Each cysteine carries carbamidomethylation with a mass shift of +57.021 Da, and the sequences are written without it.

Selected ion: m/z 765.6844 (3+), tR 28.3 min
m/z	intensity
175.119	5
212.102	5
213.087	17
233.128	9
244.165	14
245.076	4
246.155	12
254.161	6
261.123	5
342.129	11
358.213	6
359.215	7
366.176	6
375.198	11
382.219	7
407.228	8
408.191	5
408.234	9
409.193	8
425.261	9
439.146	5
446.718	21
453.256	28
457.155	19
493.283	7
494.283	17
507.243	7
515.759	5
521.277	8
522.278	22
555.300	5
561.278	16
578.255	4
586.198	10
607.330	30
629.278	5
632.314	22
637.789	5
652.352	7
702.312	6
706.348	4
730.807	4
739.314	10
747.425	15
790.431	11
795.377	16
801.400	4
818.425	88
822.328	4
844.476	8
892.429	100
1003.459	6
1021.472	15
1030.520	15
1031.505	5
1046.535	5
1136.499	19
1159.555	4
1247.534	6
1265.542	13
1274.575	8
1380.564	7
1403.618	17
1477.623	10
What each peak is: {"y1": 175.119, "y2": 246.155, "y3": 375.198, "y4": 561.278, "y5": 632.314, "y6": 795.377, "y7": 892.429, "y7^2": 446.718, "y8": 1021.472, "y9": 1136.499, "y10": 1265.542, "y11": 1380.564, "y12": 1477.623, "y12^2": 739.314, "b2": 254.161, "b3": 382.219, "b4": 453.256, "b6": 607.330, "b8": 818.425, "b10^2": 515.759, "b11": 1159.555, "b12": 1274.575, "b12^2": 637.789, "b13": 1403.618, "b13^2": 702.312, "y8-18": 1003.459, "y10-18": 1247.534, "y12-17^2": 730.807, "b8-17": 801.400, "b10-17^2": 507.243, "b12-17^2": 629.278, "a4": 425.261, "a8": 790.431, "PN internal": 212.102, "PD internal": 213.087, "PY-28 internal": 233.128, "DE internal": 245.076, "PY internal": 261.123, "PDE internal": 342.129, "PGPN internal": 366.176, "PDED internal": 457.155, "PGPNPD internal": 578.255, "PDEDE internal": 586.198}
Rank 1: RPQAPGPNPDEDEPYAWEAR (0.99)
PTMs: none; Calculated monoisotopic mass: 2294.0352 Da; Error: -1.7 ppm; Explained intensity: 77%; Bond coverage: 16 of 19; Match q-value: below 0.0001; Taxon: Nezara viridula

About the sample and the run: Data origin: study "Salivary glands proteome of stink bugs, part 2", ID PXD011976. This one is from Nezara viridula. Experimental condition: material: salivary glands; sex and stage: mature female; extract: soluble protein extract, trypsin digest. Proteins were digested with trypsin. Mass spectrometer: Q Exactive Plus.